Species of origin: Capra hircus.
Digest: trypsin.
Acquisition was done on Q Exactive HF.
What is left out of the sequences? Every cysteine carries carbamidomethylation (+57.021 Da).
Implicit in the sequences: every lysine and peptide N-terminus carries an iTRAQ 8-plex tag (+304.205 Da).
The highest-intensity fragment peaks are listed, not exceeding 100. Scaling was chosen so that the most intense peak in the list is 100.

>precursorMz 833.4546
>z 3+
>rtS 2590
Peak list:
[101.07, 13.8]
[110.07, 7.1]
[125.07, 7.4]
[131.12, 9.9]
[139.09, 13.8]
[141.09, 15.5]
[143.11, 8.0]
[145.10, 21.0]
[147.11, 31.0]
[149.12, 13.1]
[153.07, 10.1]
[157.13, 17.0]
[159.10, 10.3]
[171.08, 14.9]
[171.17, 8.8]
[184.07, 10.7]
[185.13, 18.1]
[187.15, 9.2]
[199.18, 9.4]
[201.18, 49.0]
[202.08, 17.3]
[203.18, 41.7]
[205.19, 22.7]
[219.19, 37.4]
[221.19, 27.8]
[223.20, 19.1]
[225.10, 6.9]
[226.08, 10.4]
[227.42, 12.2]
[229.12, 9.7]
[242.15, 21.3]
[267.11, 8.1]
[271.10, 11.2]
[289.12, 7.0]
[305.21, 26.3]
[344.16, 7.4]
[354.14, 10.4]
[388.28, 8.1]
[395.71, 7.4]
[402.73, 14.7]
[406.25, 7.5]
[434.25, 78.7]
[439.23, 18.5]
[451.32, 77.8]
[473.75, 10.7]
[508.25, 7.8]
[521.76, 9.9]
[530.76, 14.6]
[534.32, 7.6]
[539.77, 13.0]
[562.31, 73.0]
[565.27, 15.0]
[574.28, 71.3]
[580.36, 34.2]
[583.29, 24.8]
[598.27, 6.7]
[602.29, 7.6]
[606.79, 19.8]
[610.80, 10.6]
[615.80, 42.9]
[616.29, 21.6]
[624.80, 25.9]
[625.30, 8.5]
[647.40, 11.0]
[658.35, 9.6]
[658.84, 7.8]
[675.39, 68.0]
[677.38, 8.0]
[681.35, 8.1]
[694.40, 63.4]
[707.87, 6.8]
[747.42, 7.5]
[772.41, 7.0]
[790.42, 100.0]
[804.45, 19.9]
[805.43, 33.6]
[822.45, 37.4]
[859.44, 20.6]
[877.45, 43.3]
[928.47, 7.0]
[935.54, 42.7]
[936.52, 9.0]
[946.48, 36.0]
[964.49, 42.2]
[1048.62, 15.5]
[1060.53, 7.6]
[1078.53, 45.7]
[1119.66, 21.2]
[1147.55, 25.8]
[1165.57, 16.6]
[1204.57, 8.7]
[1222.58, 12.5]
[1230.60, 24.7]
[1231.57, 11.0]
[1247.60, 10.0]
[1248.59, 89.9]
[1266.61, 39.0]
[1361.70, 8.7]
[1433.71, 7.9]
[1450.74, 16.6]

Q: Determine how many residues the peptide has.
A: 17 residues.

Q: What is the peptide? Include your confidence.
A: EQLDSSNSTIAILQNEK
Conf.: 99%

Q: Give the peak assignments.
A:
790.42 → b4
1248.59 → b9-H2O
434.25 → b1
451.32 → y1
562.31 → b2
675.39 → b3
694.40 → y3
1078.53 → b7
877.45 → b5
935.54 → y5
964.49 → b6
1266.61 → b9
822.45 → y4
946.48 → b6-H2O
580.36 → y2
805.43 → y4-NH3
305.21 → tag ion
1147.55 → b8-H2O
242.15 → internal-QL
1119.66 → y7
859.44 → b5-H2O
804.45 → y4-H2O
185.13 → internal-IA
202.08 → internal-SN
157.13 → internal-IA-CO
1165.57 → b8
1450.74 → b11
1048.62 → y6
402.73 → y4-H2O^2
101.07 → imm(Q)
647.40 → a3
184.07 → internal-SN-H2O
677.38 → y3-NH3
1433.71 → b11-NH3
534.32 → a2
1060.53 → b7-H2O
406.25 → a1
772.41 → b4-H2O

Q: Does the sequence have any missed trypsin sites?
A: None.

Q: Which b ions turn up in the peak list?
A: b1, b2, b3, b4, b5, b6, b7, b8, b9 and b11.

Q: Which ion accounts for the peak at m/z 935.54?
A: The signal at m/z 935.54 is annotated y5: the last 5 residues (LQNEK), charge 1+.